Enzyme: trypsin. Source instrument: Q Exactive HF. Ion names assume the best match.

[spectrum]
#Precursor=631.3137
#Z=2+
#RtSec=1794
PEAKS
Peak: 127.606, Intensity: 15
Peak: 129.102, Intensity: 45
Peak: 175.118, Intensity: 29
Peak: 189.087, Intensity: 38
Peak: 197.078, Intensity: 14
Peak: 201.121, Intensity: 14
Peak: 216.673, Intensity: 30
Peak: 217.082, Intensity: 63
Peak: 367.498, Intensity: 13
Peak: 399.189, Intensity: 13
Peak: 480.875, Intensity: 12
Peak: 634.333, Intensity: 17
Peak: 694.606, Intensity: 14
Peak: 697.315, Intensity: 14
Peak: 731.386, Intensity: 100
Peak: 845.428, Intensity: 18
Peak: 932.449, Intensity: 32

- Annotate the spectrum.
  175.118: y1
634.333: y6
731.386: y7
845.428: y8
217.082: b2
399.189: b4-H2O
189.087: a2

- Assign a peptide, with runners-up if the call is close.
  {"SEISNPPAYGAR": "confident"}

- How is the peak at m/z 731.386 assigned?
  That peak, m/z 731.386, is y7: the last 7 residues (PPAYGAR), charge 1+.

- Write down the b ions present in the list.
  b2.